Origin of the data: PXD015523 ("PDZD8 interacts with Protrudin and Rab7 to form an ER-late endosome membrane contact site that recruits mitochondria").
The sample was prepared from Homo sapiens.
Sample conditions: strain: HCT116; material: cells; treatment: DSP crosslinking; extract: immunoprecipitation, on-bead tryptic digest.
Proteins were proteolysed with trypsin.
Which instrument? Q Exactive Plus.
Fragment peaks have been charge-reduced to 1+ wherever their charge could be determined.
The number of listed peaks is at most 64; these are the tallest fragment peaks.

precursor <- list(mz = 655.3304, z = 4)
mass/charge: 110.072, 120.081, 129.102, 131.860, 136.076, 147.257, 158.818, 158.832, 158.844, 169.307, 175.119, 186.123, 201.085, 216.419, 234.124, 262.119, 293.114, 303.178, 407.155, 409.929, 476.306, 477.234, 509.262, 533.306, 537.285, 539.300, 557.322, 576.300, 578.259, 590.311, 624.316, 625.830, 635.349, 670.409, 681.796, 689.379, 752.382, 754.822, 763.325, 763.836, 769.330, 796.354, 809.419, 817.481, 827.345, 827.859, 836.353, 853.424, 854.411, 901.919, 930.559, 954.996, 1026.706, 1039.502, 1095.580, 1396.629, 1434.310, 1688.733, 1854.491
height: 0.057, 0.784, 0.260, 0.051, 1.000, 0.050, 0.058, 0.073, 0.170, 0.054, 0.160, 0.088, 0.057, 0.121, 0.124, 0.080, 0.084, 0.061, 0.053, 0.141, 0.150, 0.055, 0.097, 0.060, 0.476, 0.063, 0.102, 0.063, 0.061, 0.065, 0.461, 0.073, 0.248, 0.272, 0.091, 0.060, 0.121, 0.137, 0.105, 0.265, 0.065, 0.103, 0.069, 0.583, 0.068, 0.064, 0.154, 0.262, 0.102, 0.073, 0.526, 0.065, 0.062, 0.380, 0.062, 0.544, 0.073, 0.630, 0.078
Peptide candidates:
  LKVDTLFLYENQDWTQSPHQR, high
Monoisotopic mass: 2617.2925 Da | Explained intensity: 66% | Bond coverage: 12 of 20 | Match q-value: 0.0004 | Organism: Homo sapiens | Neutral mass: 2617.292 Da
Annotated peaks: {"110.07": "imm(H)", "120.08": "imm(F)", "136.08": "imm(Y)", "175.12": "y1", "293.11": "int. YE", "303.18": "y2", "407.16": "int. YEN", "477.23": "int. DTLF", "537.29": "y4", "557.32": "b5", "624.32": "y5", "670.41": "b6", "752.38": "y6", "754.82": "y12-NH3^2+", "817.48": "b7", "836.35": "y13-NH3^2+", "853.42": "y7", "930.56": "b8", "1039.50": "y8", "1396.63": "y11", "1688.73": "y13"}